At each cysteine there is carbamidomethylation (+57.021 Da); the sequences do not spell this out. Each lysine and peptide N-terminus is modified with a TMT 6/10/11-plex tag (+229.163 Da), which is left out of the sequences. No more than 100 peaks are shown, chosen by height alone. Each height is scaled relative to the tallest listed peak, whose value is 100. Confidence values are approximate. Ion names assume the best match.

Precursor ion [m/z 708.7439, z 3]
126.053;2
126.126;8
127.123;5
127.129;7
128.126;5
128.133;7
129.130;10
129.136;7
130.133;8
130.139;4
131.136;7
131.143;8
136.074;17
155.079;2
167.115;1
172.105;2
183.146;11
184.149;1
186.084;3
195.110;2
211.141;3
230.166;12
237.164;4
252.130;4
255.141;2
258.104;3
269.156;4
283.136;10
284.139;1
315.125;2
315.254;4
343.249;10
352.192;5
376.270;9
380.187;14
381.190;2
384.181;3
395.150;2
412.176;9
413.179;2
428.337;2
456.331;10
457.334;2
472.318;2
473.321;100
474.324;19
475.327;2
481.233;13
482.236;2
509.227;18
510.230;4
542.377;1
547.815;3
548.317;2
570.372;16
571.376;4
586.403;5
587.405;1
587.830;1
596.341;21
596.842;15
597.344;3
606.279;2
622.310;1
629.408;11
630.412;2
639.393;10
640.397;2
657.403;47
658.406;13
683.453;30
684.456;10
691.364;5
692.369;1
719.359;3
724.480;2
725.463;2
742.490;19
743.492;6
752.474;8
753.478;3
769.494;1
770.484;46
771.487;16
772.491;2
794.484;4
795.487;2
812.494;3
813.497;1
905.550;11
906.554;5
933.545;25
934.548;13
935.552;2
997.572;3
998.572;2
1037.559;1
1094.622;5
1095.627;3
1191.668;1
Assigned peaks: 376.270 = y1 +K; 473.321 = y2 +P; 237.164 = y2²⁺; 586.403 = y3 +I; 683.453 = y4 +P; 812.494 = y5 +E; 997.572 = y7 +GQ; 1094.622 = y8 +P; 547.815 = y8²⁺; 1191.668 = y9 +P; 596.341 = y9²⁺; 343.249 = b1 +L; 456.331 = b2 +I; 570.372 = b3 +N; 657.403 = b4 +S; 770.484 = b5 +L; 933.545 = b6 +Y; 794.484 = y5-H2O; 587.830 = y9-NH3²⁺; 639.393 = b4-H2O; 752.474 = b5-H2O; 315.254 = a1; 428.337 = a2; 542.377 = a3; 629.408 = a4; 742.490 = a5; 905.550 = a6; 155.079 = internal-PG; 167.115 = internal-PP-CO; 183.146 = internal-PI-CO; 186.084 = internal-GQ; 195.110 = internal-PP; 211.141 = internal-PI; 252.130 = internal-PPG; 258.104 = internal-QE; 283.136 = internal-PGQ; 315.125 = internal-GQE; 380.187 = internal-PPGQ; 412.176 = internal-PGQE; 509.227 = internal-PPGQE; 606.279 = internal-PPGQEP; 622.310 = internal-PGQEPI; 136.074 = imm. Y; 230.166 = whole tag; 126.126 = reporter ion; 127.123 = reporter ion; 127.129 = reporter ion; 128.126 = reporter ion; 128.133 = reporter ion; 129.130 = reporter ion; 129.136 = reporter ion; 130.133 = reporter ion; 130.139 = reporter ion; 131.136 = reporter ion; 131.143 = reporter ion; 184.149 = internal-PI-CO isotope; 284.139 = internal-PGQ isotope; 381.190 = internal-PPGQ isotope; 413.179 = internal-PGQE isotope; 457.334 = b2 isotope; 474.324 = y2 isotope; 475.327 = y2 2nd isotope; 510.230 = internal-PPGQE isotope; 548.317 = y8²⁺ isotope; 571.376 = b3 isotope; 587.405 = y3 isotope; 596.842 = y9²⁺ isotope; 597.344 = y9²⁺ 2nd isotope; 630.412 = a4 isotope; 640.397 = b4-H2O isotope; 658.406 = b4 isotope; 684.456 = y4 isotope; 743.492 = a5 isotope; 753.478 = b5-H2O isotope; 771.487 = b5 isotope; 772.491 = b5 2nd isotope; 795.487 = y5-H2O isotope; 813.497 = y5 isotope; 906.554 = a6 isotope; 934.548 = b6 isotope; 935.552 = b6 2nd isotope; 998.572 = y7 isotope; 1095.627 = y8 isotope
Best match: LINSLYPPGQEPIPK
Estimated probability: 0.99
Other possibilities: nothing close
Modifications: only the fixed ones
Mass error: -14.0 ppm
Share of listed intensity explained: 93%
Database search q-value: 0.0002
Precursor neutral mass: 2123.210 Da

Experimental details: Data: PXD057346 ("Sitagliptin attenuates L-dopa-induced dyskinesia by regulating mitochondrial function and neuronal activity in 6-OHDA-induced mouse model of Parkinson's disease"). Organism(s): Mus musculus. Conditions of this sample: run type: fraction series; material: striatum; mixed conditions: vehicle + L-dopa and sitagliptin + L-dopa; fraction: fraction 11. Digestion enzyme: trypsin. Mass spectrometer Orbitrap Exploris 240, fragmentation HCD.